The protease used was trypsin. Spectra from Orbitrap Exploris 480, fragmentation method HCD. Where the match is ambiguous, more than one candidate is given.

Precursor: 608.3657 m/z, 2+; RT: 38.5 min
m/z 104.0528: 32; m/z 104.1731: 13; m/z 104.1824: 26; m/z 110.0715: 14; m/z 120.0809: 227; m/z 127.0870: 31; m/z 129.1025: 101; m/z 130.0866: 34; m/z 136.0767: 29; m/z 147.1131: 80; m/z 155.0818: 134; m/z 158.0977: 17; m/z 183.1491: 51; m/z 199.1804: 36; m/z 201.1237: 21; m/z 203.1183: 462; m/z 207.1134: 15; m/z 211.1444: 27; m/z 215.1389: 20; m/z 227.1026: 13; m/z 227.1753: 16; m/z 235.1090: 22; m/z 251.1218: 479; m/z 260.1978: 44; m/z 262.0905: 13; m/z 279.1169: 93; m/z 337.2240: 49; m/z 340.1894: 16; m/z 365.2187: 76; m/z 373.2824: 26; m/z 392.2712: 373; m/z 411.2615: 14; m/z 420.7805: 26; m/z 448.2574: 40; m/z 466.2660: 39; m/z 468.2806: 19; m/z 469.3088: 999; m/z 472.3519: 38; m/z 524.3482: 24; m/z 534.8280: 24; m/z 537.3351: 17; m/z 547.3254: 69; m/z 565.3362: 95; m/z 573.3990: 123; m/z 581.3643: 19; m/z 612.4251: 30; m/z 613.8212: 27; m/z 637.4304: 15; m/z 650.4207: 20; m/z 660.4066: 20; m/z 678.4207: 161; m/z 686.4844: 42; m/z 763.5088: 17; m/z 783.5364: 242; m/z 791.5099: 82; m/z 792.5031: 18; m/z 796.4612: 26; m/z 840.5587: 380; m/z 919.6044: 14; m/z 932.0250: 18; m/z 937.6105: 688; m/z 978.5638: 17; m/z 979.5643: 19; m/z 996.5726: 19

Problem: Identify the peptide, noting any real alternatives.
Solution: FMPGPITVILK
Confidence: firm
Alternatives: none

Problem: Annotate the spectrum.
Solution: 104.0528 is imm(M) | 120.0809 is imm(F) | 127.0870 is int. PG-28 | 129.1025 is y1-18 | 130.0866 is y1-17 | 147.1131 is y1 | 155.0818 is int. PG | 183.1491 is int. PI-28 | 199.1804 is int. IL-28 | 201.1237 is int. TV | 211.1444 is int. PI | 215.1389 is int. IT | 227.1753 is int. IL | 251.1218 is a2 | 260.1978 is y2 | 279.1169 is b2 | 365.2187 is int. PGPI | 373.2824 is y3 | 392.2712 is y7^2 | 411.2615 is int. PITV | 420.7805 is y8^2 | 466.2660 is int. PGPIT | 469.3088 is y9^2 | 472.3519 is y4 | 524.3482 is int. PITVI | 534.8280 is y10^2 | 565.3362 is int. PGPITV | 573.3990 is y5 | 637.4304 is int. PITVIL | 686.4844 is y6 | 783.5364 is y7 | 840.5587 is y8 | 919.6044 is y9-18 | 937.6105 is y9